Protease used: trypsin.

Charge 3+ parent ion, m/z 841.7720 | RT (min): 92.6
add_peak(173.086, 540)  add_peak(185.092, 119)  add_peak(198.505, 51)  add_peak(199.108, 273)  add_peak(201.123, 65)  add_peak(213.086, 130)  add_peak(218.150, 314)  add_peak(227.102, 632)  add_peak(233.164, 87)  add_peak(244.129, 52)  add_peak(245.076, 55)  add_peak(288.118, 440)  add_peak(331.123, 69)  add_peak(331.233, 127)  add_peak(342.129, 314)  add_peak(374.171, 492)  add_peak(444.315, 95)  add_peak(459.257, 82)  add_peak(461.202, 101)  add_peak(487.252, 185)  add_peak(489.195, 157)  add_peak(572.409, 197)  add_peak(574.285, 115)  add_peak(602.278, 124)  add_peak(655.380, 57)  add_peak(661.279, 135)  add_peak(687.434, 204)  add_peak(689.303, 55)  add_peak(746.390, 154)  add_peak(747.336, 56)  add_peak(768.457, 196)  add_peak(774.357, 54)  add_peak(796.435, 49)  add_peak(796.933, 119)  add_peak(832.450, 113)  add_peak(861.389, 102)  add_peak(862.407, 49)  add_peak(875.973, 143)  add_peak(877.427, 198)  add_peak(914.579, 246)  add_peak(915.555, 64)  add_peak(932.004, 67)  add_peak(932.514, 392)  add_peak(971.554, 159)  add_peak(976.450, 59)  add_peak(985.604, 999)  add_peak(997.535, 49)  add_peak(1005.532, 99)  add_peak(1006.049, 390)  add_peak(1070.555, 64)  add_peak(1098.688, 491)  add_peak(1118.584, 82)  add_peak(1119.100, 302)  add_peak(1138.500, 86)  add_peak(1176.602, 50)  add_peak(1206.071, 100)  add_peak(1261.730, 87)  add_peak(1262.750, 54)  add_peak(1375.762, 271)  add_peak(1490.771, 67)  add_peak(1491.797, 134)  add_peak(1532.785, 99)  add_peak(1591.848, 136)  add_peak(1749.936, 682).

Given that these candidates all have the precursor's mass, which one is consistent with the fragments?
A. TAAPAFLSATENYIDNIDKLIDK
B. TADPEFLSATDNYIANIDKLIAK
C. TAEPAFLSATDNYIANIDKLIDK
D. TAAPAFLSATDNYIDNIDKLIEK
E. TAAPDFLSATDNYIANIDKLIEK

Which one? B, TADPEFLSATDNYIANIDKLIAK. Tally of matched b and y ions: 1 for A, 19 for B, 0 for C, 1 for D and 1 for E.

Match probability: 99%
Fragment ions: [(201.123, "y2-NH3"), (218.150, "y2"), (288.118, "b3"), (331.123, "internal-TDN"), (331.233, "y3"), (342.129, "internal-DPE"), (374.171, "internal-PEF"), (444.315, "y4"), (487.252, "internal-PEFL"), (489.195, "internal-DPEF"), (572.409, "y5"), (574.285, "internal-PEFLS"), (661.279, "b6"), (687.434, "y6"), (774.357, "b7"), (796.435, "y14²⁺"), (861.389, "b8"), (914.579, "y8"), (932.004, "y17²⁺"), (985.604, "y9"), (1005.532, "y18²⁺"), (1098.688, "y10"), (1118.584, "y20²⁺"), (1261.730, "y11"), (1375.762, "y12"), (1591.848, "y14"), (1749.936, "y16")]